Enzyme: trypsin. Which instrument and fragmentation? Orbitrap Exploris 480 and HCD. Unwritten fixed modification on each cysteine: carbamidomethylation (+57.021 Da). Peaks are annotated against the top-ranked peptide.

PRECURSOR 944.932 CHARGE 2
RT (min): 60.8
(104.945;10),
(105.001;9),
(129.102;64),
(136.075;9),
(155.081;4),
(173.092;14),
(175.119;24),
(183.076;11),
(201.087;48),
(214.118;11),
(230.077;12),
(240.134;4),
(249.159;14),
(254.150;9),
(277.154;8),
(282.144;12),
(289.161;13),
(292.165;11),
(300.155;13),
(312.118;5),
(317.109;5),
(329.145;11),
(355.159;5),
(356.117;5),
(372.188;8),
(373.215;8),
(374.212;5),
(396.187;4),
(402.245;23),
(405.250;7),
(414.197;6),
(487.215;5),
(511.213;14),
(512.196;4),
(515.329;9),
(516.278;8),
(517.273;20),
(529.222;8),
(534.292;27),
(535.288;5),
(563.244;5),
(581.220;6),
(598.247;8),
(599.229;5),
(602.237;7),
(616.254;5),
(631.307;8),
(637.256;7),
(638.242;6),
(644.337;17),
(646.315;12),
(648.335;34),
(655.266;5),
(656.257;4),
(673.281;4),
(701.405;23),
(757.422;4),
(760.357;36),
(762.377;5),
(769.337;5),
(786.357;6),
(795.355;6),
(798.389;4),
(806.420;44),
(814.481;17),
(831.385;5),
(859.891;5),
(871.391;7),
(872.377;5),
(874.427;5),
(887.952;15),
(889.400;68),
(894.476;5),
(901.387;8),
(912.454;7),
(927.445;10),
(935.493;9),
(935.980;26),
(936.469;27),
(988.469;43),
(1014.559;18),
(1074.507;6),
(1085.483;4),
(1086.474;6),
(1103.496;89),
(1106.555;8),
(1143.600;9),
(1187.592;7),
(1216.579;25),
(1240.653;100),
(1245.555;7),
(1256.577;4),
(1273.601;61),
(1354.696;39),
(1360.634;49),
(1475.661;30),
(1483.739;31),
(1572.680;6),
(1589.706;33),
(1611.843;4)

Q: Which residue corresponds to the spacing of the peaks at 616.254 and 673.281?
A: Measured gap 57.027 versus residue mass 57.021: a match to glycine (G).

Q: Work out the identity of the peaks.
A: 173.092 [a2]; 175.119 [y1]; 183.076 [b2-H2O]; 201.087 [b2]; 214.118 [int VN]; 230.077 [int ND]; 282.144 [b3-H2O]; 289.161 [y2]; 300.155 [b3]; 317.109 [int NDS]; 329.145 [int VND]; 396.187 [b4-H2O]; 402.245 [y3]; 414.197 [b4]; 511.213 [b5-H2O]; 512.196 [b5-NH3]; 517.273 [y4]; 529.222 [b5]; 598.247 [b6-H2O]; 599.229 [b6-NH3]; 616.254 [b6]; 646.315 [y5]; 655.266 [b7-H2O]; 656.257 [b7-NH3]; 673.281 [b7]; 760.357 [y6]; 769.337 [b8-NH3]; 786.357 [b8]; 795.355 [y14²⁺]; 871.391 [y7-H2O]; 872.377 [y7-NH3]; 889.400 [y7]; 901.387 [b9]; 988.469 [y8]; 1085.483 [y9-H2O]; 1086.474 [y9-NH3]; 1103.496 [y9]; 1216.579 [y10]; 1256.577 [y11-NH3]; 1273.601 [y11]; 1360.634 [y12]; 1475.661 [y13]; 1572.680 [y14-NH3]; 1589.706 [y14]

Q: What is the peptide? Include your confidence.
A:
  EAVNDSGLDVENEDLNR | 0.99

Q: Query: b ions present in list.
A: b2, b3, b4, b5, b6, b7, b8 and b9.